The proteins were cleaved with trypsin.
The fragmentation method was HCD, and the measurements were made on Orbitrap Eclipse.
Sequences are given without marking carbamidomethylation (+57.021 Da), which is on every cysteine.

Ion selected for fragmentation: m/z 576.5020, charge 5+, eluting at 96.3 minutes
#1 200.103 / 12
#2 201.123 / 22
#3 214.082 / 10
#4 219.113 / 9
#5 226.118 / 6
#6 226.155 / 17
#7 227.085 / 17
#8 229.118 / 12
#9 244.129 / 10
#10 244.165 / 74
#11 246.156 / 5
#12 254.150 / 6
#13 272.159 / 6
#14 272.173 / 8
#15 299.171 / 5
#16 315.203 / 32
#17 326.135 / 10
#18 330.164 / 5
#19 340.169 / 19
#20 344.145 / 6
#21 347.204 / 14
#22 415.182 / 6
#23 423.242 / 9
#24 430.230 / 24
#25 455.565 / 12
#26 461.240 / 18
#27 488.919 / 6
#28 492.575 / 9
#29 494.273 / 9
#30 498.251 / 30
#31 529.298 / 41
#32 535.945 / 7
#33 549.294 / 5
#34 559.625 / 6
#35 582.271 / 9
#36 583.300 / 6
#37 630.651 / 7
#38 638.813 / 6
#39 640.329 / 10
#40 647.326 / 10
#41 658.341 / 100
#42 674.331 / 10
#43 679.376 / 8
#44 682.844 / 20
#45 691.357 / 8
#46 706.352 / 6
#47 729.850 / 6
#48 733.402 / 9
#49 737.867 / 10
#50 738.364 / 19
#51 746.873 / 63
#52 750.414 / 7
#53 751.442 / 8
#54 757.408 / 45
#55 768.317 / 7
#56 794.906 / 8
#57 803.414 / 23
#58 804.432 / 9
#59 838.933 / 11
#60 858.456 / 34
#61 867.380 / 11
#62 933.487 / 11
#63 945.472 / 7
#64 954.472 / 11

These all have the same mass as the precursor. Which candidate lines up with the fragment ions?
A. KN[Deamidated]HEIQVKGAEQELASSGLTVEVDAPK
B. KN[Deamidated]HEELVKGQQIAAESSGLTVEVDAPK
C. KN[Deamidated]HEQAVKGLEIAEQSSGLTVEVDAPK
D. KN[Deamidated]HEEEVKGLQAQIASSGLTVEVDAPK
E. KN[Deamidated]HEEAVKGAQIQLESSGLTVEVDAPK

The peptide is KN[Deamidated]HEEEVKGLQAQIASSGLTVEVDAPK (D). Ion types: b and y; matched: 15 for A, 11 for B, 11 for C, 20 for D and 11 for E.

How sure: probable
Peak annotations:
internal QA	200.103
internal TV	201.123
b2-H2O	226.118
y2-H2O	226.155
internal EV	229.118
b2	244.129
y2	244.165
internal IAS-H2O	254.150
internal IAS	272.159
internal GLQ	299.171
y3	315.203
internal EVD-H2O	326.135
internal TVE	330.164
internal EVD	344.145
internal EVDA	415.182
y4	430.230
b12+++	455.565
y5	529.298
b14+++	535.945
y11-H2O++	549.294
b15+++	559.625
b10++	583.300
b11-NH3++	638.813
y6-H2O	640.329
b11++	647.326
y6	658.341
b12-NH3++	674.331
b12++	682.844
b13-H2O++	737.867
b13-NH3++	738.364
b13++	746.873
y7	757.408
b6	768.317
b14-NH3++	794.906
b14++	803.414
b15++	838.933
y8	858.456
b7	867.380
b18-H2O++	945.472
b18++	954.472